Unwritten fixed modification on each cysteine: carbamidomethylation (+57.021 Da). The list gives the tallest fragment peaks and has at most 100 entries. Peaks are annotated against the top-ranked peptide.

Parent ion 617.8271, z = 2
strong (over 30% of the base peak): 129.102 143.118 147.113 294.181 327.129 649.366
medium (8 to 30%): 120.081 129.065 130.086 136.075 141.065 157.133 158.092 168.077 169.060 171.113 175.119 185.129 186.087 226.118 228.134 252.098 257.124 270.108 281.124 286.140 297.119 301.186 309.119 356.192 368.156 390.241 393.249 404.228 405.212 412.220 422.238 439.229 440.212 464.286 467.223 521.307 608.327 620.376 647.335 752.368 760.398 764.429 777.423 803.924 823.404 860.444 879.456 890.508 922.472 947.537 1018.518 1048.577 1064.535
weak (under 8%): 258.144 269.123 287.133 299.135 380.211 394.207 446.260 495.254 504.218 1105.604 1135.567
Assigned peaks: 120.081 = immonium F; 129.102 = y1-H2O; 130.086 = y1-NH3; 143.118 = int. GL-CO; 147.113 = y1; 158.092 = a2; 168.077 = b2-H2O; 169.060 = b2-NH3; 171.113 = int. GL; 186.087 = b2; 257.124 = int. GQA; 269.123 = b3-H2O; 270.108 = b3-NH3; 287.133 = b3; 294.181 = y2; 327.129 = b4-NH3; 356.192 = int. GLQG; 393.249 = y3; 439.229 = b5-H2O; 440.212 = b5-NH3; 464.286 = y4; 608.327 = parent-H2O^2+; 649.366 = y6; 752.368 = b8-H2O; 760.398 = y7-NH3; 777.423 = y7; 823.404 = b9-H2O; 890.508 = y8; 922.472 = b10-H2O; 947.537 = y9; 1048.577 = y10; 1105.604 = y11
Peptide call: QGTGLQGQAVFK as its M+1 isotope - strong, 90%
Formula: C54H88N16O17 | Backbone bonds with an ion: 10 of 11 | Species: Homo sapiens | Residues the ladder does not order: G7-Q8

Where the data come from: The sample originates from Homo sapiens. Sample details: clinical group: histologically normal; time: fetal; material: heart; extract: basic reversed-phase peptide fractionation; method: basic reversed-phase fractionation, LTQ Orbitrap Elite; fraction: 23. Digested with trypsin. How were the ions fragmented? By HCD.